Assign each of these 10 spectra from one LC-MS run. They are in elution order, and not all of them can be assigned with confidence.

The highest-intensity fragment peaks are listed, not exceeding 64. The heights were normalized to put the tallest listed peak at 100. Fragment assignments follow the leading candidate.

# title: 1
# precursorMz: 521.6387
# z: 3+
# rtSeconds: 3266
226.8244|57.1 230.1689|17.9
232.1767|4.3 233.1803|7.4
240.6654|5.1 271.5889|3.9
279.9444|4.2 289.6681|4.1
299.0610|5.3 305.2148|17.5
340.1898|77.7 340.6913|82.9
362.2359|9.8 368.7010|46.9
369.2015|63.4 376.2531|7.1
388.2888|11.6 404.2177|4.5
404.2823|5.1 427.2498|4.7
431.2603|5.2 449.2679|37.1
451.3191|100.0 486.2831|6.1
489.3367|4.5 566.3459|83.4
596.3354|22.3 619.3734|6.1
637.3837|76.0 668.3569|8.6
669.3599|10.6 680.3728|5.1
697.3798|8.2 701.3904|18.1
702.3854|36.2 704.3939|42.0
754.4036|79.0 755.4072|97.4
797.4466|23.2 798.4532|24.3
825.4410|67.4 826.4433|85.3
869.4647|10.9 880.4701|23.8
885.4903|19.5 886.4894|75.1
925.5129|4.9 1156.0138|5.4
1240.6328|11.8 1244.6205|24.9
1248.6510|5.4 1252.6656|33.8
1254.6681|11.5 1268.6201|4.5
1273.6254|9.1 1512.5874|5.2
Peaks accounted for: 305.2148: cleaved tag, 362.2359: b1+, 431.2603: b2-H2O+, 449.2679: b2+, 451.3191: y1+, 566.3459: y2+, 596.3354: b3+, 619.3734: y3-H2O+, 637.3837: y3+, 697.3798: b4+, 754.4036: b5+, 755.4072: b5+ 13C, 797.4466: a6+, 798.4532: a6+ 13C, 825.4410: b6+, 826.4433: b6+ 13C
Peptide call: (tmtpro)-GSFTGAVADK(tmtpro) as its M+2 isotope
P(correct): 90%
Monoisotopic mass: 1559.8805 Da
Share of listed intensity explained: 48%
Protein: Regulator protein pilR (pilR, Q6MMW0)
Protein positions: 218-227
Measured neutral mass: 1561.894 Da (M+2 peak)

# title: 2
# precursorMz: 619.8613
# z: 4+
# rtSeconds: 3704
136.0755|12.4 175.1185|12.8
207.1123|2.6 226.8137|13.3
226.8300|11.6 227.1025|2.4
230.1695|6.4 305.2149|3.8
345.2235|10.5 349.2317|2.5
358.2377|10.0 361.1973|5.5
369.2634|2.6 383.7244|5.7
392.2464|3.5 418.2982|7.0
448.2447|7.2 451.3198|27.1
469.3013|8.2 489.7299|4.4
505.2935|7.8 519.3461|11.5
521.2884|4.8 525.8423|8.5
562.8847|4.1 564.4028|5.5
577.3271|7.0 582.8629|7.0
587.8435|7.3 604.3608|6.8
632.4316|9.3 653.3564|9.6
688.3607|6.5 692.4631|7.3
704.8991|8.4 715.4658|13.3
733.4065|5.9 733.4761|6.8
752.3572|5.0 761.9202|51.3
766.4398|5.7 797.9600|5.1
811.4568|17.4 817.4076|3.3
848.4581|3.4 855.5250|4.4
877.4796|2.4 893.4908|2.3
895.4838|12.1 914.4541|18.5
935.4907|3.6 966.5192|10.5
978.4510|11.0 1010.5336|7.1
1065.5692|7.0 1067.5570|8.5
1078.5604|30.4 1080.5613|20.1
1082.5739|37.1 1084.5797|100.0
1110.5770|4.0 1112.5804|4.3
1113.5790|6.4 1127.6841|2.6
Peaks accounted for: 136.0755: Imm-Y, 305.2149: cleaved tag, 369.2634: b1++, 451.3198: y1+, 469.3013: b3++, 525.8423: b4++, 564.4028: y2+, 582.8629: b5++, 692.4631: y4+, 704.8991: b7++, 733.4065: b8++, 761.9202: b9++, 811.4568: b10++, 855.5250: y5+
Peptide call: (tmtpro)-K(tmtpro)AEINEN(deam)GGVYAGLK(tmtpro)
P(correct): 95%
Monoisotopic mass: 2475.4155 Da
Share of listed intensity explained: 25%
Protein: Valine--tRNA ligase (valS, Q6MQK8)
Protein positions: 303-317
Measured neutral mass: 2475.416 Da

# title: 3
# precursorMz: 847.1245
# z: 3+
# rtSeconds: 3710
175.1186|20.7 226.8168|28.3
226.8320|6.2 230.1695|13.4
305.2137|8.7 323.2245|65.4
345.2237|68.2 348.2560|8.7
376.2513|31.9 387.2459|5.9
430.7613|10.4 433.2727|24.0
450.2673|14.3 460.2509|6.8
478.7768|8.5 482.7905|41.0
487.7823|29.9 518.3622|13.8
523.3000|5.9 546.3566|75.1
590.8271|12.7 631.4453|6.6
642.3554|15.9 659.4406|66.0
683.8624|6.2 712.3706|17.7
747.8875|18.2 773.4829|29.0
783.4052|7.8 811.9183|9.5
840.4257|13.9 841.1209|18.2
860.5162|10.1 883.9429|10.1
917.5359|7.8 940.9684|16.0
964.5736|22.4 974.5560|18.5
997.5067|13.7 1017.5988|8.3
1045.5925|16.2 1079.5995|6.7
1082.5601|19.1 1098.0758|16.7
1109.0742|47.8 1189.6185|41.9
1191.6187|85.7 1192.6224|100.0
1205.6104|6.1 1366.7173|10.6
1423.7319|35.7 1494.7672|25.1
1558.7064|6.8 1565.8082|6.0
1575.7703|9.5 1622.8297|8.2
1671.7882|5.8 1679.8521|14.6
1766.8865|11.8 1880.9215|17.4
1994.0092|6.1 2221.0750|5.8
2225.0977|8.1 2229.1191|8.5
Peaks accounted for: no assignments
Peptide call: no reliable match
Measured neutral mass: 2538.352 Da

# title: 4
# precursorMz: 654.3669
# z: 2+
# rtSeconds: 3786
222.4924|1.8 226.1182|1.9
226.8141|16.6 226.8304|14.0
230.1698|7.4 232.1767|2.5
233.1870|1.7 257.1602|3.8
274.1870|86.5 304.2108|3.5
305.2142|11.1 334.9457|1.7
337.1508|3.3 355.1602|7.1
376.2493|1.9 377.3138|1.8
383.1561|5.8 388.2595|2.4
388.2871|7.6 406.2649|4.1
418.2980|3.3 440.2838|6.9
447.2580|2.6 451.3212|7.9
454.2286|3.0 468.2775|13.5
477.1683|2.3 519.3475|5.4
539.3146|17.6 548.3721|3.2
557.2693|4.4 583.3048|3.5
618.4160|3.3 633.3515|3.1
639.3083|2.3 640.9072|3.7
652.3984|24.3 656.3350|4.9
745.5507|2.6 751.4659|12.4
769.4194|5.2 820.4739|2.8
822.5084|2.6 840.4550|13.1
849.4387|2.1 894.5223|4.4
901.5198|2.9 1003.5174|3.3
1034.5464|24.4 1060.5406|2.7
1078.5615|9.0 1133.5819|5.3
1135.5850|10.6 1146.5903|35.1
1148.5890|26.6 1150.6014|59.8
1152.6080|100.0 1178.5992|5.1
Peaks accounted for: 257.1602: y2-NH3+, 274.1870: y2+, 305.2142: cleaved tag, 383.1561: int VAN(-nh3)D, 440.2838: a1+, 468.2775: b1+, 539.3146: b2+, 557.2693: y5+, 639.3083: y6-NH3+, 652.3984: b3+, 656.3350: y6+, 751.4659: b4+, 769.4194: y7+, 822.5084: b5+, 840.4550: y8+, 1034.5464: b7+
Peptide call: (tmtpro)-YAIVAN(-nh3)DVR
P(correct): 65%
Measured neutral mass: 1306.719 Da

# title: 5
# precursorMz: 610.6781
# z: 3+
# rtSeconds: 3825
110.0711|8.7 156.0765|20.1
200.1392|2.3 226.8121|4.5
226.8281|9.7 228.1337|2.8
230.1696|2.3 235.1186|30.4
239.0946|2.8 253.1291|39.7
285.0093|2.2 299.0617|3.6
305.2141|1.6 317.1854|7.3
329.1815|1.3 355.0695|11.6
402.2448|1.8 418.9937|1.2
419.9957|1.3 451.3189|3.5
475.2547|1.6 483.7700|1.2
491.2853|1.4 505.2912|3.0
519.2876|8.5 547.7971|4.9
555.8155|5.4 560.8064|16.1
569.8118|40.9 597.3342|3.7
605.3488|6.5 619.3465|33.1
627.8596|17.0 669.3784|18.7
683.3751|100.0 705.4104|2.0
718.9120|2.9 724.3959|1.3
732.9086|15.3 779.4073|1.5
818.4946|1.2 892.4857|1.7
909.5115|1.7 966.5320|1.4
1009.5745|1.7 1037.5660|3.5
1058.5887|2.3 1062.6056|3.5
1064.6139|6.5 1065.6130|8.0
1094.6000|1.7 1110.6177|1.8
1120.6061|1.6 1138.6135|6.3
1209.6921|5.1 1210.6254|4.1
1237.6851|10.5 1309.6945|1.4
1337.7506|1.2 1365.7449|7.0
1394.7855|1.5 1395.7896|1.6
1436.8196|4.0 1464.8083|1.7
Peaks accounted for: 110.0711: Imm-H, 156.0765: y1+, 200.1392: int VQ-CO, 228.1337: int VQ, 235.1186: y2-H2O+, 253.1291: y2+, 305.2141: cleaved tag, 317.1854: b3++, 329.1815: int TVQ, 475.2547: b6-NH3++, 483.7700: b6++, 519.2876: b7++, 560.8064: b8-H2O++, 569.8118: b8++, 619.3465: b9++, 683.3751: b10++, 724.3959: b11-NH3++, 732.9086: b11++, 779.4073: b4-NH3+, 892.4857: b5-NH3+, 909.5115: b5+, 966.5320: b6+, 1009.5745: a7+, 1037.5660: b7+, 1110.6177: a8+, 1120.6061: b8-H2O+, 1138.6135: b8+, 1209.6921: a9+, 1237.6851: b9+, 1337.7506: a10+, 1365.7449: b10+, 1436.8196: a11+, 1464.8083: b11+
Peptide call: (tmtpro)-RGDYLGATVQVIPH
P(correct): 99%
Monoisotopic mass: 1829.0120 Da
Share of listed intensity explained: 73%
Measured neutral mass: 1829.012 Da

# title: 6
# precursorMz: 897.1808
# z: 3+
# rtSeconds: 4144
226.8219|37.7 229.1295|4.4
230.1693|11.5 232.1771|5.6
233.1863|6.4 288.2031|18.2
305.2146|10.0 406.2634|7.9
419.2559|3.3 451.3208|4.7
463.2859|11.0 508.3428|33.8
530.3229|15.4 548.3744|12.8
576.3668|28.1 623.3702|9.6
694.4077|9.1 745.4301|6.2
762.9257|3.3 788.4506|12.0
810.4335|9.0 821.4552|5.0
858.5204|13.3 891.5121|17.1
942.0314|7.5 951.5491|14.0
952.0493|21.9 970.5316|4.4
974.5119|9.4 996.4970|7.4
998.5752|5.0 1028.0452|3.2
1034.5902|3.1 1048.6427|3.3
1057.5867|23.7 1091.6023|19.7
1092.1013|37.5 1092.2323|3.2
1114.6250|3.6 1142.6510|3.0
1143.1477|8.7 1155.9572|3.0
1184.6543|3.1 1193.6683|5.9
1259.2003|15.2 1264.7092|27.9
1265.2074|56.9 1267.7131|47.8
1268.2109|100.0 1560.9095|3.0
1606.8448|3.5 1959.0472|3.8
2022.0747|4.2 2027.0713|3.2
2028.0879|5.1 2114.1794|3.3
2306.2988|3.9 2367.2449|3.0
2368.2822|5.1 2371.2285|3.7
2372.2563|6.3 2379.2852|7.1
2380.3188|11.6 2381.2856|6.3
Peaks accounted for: no assignments
Peptide call: no reliable match
Measured neutral mass: 2688.521 Da

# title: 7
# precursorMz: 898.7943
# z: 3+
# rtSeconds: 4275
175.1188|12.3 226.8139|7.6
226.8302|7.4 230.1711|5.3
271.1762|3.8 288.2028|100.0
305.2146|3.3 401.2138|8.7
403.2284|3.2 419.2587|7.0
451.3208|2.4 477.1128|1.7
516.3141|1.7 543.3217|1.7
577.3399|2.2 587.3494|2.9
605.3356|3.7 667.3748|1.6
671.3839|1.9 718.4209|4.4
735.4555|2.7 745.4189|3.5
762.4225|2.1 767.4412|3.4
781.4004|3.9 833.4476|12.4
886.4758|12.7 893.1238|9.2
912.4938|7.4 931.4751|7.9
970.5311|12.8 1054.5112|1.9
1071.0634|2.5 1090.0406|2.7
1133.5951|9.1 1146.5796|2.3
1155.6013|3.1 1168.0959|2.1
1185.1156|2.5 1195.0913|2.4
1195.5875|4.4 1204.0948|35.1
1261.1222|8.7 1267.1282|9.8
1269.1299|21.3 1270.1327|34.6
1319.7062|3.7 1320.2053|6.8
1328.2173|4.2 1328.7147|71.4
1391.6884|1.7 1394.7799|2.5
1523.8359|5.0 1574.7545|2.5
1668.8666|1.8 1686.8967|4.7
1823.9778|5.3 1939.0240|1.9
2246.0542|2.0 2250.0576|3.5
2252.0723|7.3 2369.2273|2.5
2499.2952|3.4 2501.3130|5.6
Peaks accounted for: 175.1188: y1+, 271.1762: y2-NH3+, 288.2028: y2+, 305.2146: cleaved tag, 403.2284: y3+, 419.2587: b1+, 516.3141: y4+, 577.3399: a2+, 587.3494: y5+, 605.3356: b2+, 718.4209: b3+, 745.4189: y7+, 781.4004: b7++, 893.1238: prec-NH3+++, 912.4938: y13++, 970.5311: y9+, 1054.5112: b12++, 1090.0406: b13++, 1133.5951: y10+, 1146.5796: b14++, 1195.0913: b15-H2O++, 1195.5875: b15-NH3++, 1204.0948: b15++, 1391.6884: y12+, 1823.9778: y13+
Peptide call: (tmtpro)-NWIDK(tmtpro)EEYPQSAAIDLR with a calcium ion in place of two protons (+37.947 Da) (unlocalised)
P(correct): 90%
Measured neutral mass: 2693.361 Da

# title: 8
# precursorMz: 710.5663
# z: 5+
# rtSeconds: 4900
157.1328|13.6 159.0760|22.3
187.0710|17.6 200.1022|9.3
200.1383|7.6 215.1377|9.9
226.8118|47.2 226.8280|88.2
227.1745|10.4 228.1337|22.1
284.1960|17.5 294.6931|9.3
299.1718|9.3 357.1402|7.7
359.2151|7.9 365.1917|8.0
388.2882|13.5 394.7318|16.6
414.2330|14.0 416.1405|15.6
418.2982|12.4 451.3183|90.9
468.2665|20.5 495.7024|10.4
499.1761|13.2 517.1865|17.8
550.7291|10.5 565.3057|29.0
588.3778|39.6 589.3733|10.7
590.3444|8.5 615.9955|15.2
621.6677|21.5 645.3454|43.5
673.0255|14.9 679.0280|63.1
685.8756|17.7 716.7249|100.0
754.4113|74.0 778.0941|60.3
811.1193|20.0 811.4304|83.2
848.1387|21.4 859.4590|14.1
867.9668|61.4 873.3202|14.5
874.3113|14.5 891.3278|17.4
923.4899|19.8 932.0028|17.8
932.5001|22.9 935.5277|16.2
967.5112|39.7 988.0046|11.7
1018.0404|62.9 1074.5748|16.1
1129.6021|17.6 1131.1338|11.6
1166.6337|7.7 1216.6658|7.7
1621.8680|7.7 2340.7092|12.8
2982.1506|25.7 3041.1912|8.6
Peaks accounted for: 159.0760: a2+, 187.0710: b2+, 200.1022: int AQ, 200.1383: int VQ-CO, 215.1377: int LT, 227.1745: int LL, 228.1337: int VQ, 284.1960: int VAL, 294.6931: y2++, 299.1718: int QVA, 359.2151: y3++, 365.1917: int INH, 394.7318: y4++, 414.2330: int LTAQ, 416.1405: b4+, 451.3183: y1+, 468.2665: y5++, 499.1761: b5-H2O+, 517.1865: b5+, 565.3057: y7++, 588.3778: y2+, 621.6677: y13+++, 645.3454: y14+++, 679.0280: y15+++, 685.8756: y9++, 716.7249: y16+++, 754.4113: y10++, 778.0941: y18+++, 811.1193: y19+++, 811.4304: y11++, 859.4590: y12-NH3++, 867.9668: y12++, 873.3202: b9-H2O+, 874.3113: b9-NH3+, 891.3278: b9+, 923.4899: y13-NH3++, 932.0028: y13++, 932.5001: y13++ 13C, 935.5277: y5+, 967.5112: y14++, 1018.0404: y15++, 1074.5748: y16++, 1129.6021: y7+, 1131.1338: y17++, 1166.6337: y18++, 1621.8680: y11+
Peptide call: DANDTGSTEVQVALLTAQINHLQGHFAEHK(tmtpro)
P(correct): 99%
Monoisotopic mass: 3547.7980 Da
Share of listed intensity explained: 79%
Measured neutral mass: 3547.795 Da

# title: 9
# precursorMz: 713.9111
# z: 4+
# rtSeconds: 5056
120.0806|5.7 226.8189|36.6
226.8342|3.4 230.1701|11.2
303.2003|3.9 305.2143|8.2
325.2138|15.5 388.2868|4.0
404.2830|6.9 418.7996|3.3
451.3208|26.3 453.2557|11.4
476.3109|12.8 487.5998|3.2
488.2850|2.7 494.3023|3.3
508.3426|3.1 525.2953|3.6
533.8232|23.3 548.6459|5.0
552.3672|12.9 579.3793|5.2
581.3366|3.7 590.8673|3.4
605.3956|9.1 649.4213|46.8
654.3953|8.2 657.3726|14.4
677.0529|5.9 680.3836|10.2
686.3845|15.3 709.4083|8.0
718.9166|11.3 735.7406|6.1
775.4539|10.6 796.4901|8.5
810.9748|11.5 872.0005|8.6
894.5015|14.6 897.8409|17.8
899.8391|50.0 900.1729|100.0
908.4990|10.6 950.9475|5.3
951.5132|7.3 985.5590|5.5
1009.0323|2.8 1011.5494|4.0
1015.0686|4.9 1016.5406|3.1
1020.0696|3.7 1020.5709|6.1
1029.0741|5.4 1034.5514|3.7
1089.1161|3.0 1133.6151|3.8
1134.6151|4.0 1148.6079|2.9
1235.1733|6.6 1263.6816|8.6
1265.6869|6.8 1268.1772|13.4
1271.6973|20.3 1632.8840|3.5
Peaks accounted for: 120.0806: Imm-F, 305.2143: cleaved tag, 325.2138: y3++, 404.2830: b1+, 418.7996: b2++, 451.3208: y1+, 476.3109: b3++, 533.8232: b4++, 552.3672: y2+, 649.4213: y3+, 654.3953: b6++, 709.4083: prec-H2O++++, 718.9166: b7++, 775.4539: b8++, 796.4901: y4+, 810.9748: b9++, 951.5132: y14++, 985.5590: b12++, 1009.0323: y15++, 1016.5406: y6-H2O+, 1020.0696: b13-H2O++, 1020.5709: b13-H2O++ 13C, 1029.0741: b13++, 1034.5514: y6+, 1133.6151: y7+, 1134.6151: y7+ 13C
Peptide call: (tmtpro)-VK(tmtpro)DDLQELAVVESFPTK(tmtpro) with a sodium ion in place of a proton (+21.982 Da); the site is not settled
P(correct): 90%
Measured neutral mass: 2851.615 Da

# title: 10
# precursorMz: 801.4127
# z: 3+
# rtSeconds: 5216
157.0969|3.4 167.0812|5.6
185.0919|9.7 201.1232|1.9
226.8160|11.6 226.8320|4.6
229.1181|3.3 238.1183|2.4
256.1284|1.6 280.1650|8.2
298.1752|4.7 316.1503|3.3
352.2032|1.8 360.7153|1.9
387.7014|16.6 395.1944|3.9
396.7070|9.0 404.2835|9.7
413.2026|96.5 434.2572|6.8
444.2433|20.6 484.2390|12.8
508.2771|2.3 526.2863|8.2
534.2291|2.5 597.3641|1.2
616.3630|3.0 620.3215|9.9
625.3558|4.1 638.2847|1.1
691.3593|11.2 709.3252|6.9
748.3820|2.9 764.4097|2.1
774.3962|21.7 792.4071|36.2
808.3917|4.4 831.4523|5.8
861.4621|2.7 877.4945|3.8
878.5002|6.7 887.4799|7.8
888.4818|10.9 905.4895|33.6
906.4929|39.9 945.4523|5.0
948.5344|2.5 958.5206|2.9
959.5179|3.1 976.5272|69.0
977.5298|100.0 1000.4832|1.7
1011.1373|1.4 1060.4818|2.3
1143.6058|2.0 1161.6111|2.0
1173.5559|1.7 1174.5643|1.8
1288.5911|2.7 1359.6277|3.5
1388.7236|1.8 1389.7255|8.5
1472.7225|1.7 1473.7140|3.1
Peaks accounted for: 404.2835: b1+, 534.2291: y4-NH3+, 616.3630: b3+, 638.2847: y5+, 709.3252: y6+, 808.3917: y7+, 831.4523: b5+, 945.4523: y8+, 1060.4818: y9+, 1173.5559: y10+, 1174.5643: y10+ 13C, 1288.5911: y11+, 1359.6277: y12+, 1472.7225: y13+
Peptide call: (tmtpro)-VPDSQVLADLDHVASW(diox)ASR
P(correct): 35%
Measured neutral mass: 2401.216 Da

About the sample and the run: Digestion was done with trypsin. The mass spectrometer was Orbitrap Fusion Lumos.